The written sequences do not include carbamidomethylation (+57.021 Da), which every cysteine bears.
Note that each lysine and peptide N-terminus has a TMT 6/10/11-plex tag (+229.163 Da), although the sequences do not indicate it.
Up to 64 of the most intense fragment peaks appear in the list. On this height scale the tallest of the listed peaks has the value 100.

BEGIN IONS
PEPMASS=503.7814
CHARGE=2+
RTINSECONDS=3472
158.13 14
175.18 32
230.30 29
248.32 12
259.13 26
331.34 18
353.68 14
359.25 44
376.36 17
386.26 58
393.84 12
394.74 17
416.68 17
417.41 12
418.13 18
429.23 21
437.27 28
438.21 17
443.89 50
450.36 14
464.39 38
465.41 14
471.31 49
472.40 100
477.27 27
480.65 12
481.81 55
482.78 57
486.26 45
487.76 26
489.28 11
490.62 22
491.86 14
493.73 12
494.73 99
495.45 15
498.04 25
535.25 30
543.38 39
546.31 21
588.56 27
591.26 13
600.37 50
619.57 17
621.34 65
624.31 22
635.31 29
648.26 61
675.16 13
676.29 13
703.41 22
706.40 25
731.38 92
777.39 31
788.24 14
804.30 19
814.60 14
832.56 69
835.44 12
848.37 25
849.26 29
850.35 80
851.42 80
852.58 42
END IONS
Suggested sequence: ELAGMTR 0.99
Modified residues: only the fixed ones | Formula: C39[13C]4H76N11[15N]O13S | Calculated mass: 1005.5480 Da | Mass error: +0.2 ppm | Protein: 5'-3' exoribonuclease 1 (PAPYR_3247, A0ABQ8UN46) | Position in protein: 286-292 | Species: Paratrimastix pyriformis | Neutral mass: 1005.548 Da | Order taken from the database: none
Identified fragments:
158.13  y1-NH3
175.18  y1
259.13  y2-NH3 or y5-H2O^2+
331.34  a1
359.25  b1
464.39  y4
465.41  y4 isotope
472.40  b2
494.73  p-H2O^2+
535.25  y5
543.38  b3
600.37  b4
648.26  y6
731.38  b5
832.56  b6

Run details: Sample species: Paratrimastix pyriformis. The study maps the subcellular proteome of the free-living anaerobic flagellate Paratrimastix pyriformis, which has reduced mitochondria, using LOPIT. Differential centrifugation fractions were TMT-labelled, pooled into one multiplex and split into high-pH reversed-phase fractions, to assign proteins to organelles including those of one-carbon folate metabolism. The sample: material: cells; tmt channels: differential centrifugation subcellular fractions (LOPIT). Digestion: trypsin. The measurements used Orbitrap Fusion as the mass spectrometer and CID for fragmentation. Fragment tolerance: 0.5 m/z.